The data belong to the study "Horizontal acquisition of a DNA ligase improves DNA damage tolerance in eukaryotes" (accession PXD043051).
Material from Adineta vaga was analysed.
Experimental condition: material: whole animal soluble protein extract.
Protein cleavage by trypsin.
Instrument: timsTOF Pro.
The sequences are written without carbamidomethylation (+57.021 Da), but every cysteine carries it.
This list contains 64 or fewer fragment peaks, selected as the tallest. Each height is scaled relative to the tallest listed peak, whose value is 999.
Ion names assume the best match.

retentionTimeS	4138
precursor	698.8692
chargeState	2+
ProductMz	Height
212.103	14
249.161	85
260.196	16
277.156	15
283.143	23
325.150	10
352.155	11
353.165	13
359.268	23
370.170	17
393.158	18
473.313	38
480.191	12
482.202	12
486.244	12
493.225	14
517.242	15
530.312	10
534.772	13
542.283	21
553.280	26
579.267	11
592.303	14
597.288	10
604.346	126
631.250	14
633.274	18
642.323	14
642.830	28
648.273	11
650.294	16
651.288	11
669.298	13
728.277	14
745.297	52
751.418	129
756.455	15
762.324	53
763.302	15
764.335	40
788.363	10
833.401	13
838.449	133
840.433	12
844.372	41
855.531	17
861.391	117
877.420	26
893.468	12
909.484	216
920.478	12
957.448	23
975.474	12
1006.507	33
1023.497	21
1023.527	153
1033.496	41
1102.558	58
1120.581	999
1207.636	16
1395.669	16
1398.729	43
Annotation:
mz,ion
212.103,internal PN
249.161,a2
260.196,y2
277.156,b2
359.268,y3
370.170,internal PNAS
393.158,internal FMN
473.313,y4
480.191,internal SFMN
517.242,internal PNASF
604.346,y5
642.323,y11++
751.418,y6
838.449,y7
909.484,y8
1006.507,y9-NH3
1023.527,y9
1102.558,y10-H2O
1120.581,y10
Match: LYPNASFMNVLK - 99%
Mass error: +1.3 ppm
Share of listed intensity explained: 69%
Bond coverage: 10 of 11
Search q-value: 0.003
Order taken from the database: L11-K12